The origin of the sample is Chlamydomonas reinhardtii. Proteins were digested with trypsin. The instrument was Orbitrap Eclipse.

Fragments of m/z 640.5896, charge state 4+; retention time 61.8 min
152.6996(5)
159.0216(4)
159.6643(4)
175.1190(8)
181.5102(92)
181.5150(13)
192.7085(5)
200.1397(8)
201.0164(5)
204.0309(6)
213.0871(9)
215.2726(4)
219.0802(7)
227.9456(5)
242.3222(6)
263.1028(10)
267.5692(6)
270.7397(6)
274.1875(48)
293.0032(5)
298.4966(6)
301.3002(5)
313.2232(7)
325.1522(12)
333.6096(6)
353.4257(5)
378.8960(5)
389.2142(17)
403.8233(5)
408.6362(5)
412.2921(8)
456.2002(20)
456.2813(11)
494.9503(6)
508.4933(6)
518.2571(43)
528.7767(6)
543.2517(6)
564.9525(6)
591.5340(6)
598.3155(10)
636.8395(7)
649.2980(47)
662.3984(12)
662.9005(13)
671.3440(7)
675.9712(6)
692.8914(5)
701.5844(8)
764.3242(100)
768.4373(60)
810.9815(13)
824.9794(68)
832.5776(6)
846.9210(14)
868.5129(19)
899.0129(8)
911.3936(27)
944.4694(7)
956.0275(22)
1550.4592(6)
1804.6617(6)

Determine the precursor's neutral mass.
With 1.00728 as the proton mass, (m/z − 1.00728) × 4 = 2558.329 Da.

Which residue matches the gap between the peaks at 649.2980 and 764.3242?
Spacing 115.0262 -> aspartate (D), residue mass 115.0269.

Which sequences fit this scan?
AKLVLDEVVDKLPDIFDMEDVR
Certainty: 99%

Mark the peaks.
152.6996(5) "?"
159.0216(4) "?"
159.6643(4) "?"
175.1190(8) "y1"
181.5102(92) "?"
181.5150(13) "?"
192.7085(5) "?"
200.1397(8) "b2"
201.0164(5) "?"
204.0309(6) "?"
213.0871(9) "internal PD"
215.2726(4) "?"
219.0802(7) "?"
227.9456(5) "?"
242.3222(6) "?"
263.1028(10) "internal FD"
267.5692(6) "?"
270.7397(6) "?"
274.1875(48) "y2"
293.0032(5) "?"
298.4966(6) "?"
301.3002(5) "?"
313.2232(7) "b3"
325.1522(12) "y5^2"
333.6096(6) "?"
353.4257(5) "?"
378.8960(5) "?"
389.2142(17) "y3"
403.8233(5) "?"
408.6362(5) "?"
412.2921(8) "b4"
456.2002(20) "y7^2"
456.2813(11) "internal VDKL"
494.9503(6) "?"
508.4933(6) "?"
518.2571(43) "y4"
528.7767(6) "?"
543.2517(6) "?"
564.9525(6) "?"
591.5340(6) "?"
598.3155(10) "?"
636.8395(7) "?"
649.2980(47) "y5"
662.3984(12) "b12^2"
662.9005(13) "b12^2 iso1"
671.3440(7) "?"
675.9712(6) "?"
692.8914(5) "?"
701.5844(8) "?"
764.3242(100) "y6"
768.4373(60) "b14^2"
810.9815(13) "?"
824.9794(68) "b15^2"
832.5776(6) "?"
846.9210(14) "?"
868.5129(19) "b8"
899.0129(8) "?"
911.3936(27) "y7"
944.4694(7) "?"
956.0275(22) "b17^2"
1550.4592(6) "?"
1804.6617(6) "?"